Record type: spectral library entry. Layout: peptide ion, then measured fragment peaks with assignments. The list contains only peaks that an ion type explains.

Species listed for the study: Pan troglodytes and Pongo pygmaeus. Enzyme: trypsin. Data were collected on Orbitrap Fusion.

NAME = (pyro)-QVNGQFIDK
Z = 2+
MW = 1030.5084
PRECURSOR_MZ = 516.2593
| m/z | height | Annotation |
| --- | --- | --- |
| 120.081 | 58 | imm F |
| 129.103 | 227 | y1-H2O |
| 130.088 | 137 | y1-NH3 |
| 147.114 | 463 | y1 |
| 172.071 | 111 | int NG |
| 183.112 | 957 | a2 |
| 211.107 | 249 | b2 |
| 244.133 | 67 | y2-H2O |
| 262.140 | 999 | y2 |
| 300.131 | 200 | int NGQ |
| 325.156 | 295 | b3 |
| 333.155 | 66 | int GQF |
| 375.224 | 179 | y3 |
| 382.172 | 226 | b4 |
| 399.194 | 49 | int VNGQ |
| 447.199 | 58 | int NGQF |
| 492.218 | 58 | b5-H2O |
| 493.206 | 359 | b5-NH3 |
| 510.223 | 119 | b5 |
| 522.291 | 837 | y4 |
| 640.267 | 98 | b6-NH3 |
| 650.346 | 96 | y5 |
| 657.292 | 148 | b6 |
| 707.370 | 458 | y6 |
| 804.398 | 276 | y7-NH3 |
| 821.410 | 183 | y7 |
Match probability: 99%